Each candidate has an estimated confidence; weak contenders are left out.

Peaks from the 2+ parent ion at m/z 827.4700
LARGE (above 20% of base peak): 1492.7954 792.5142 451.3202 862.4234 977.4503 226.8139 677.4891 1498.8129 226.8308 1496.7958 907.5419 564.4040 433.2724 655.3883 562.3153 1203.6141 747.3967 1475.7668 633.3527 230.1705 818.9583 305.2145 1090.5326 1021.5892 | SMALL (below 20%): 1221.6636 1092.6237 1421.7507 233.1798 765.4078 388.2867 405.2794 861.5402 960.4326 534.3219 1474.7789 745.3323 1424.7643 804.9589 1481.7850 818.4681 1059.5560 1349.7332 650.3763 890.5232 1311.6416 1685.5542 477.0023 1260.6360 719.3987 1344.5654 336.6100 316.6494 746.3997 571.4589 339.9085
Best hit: [TMTpro]-QEANN[Deamidated]DILK[TMTpro]
Match probability: 0.99
Close rivals: none found
PTMs: a TMTpro tag on the N-terminus, deamidation on N5 and a TMTpro tag on K9
Formula: C59[13C]14H122N14[15N]4O24
Monoisotopic mass: 1652.9230 Da
Explained intensity: 56%
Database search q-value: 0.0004
Stretches of unproven order: none
Matched peaks: y1 = 451.32, y2 = 564.40, y3 = 677.49, y4 = 792.51, y5 = 907.54, y6 = 1021.59, y7 = 1092.62, y8 = 1221.66, b1 = 433.27, b2 = 562.32, b3 = 633.35, b4 = 747.40, b5 = 862.42, b6 = 977.45, b7 = 1090.53, b8 = 1203.61, y5-NH3 = 890.52, a1 = 405.28, a2 = 534.32, a4 = 719.40, precursor-H2O++ = 818.47, precursor-NH3++ = 818.96, whole tag = 305.21

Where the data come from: The digesting enzyme was trypsin. Instrument: Orbitrap Fusion Lumos.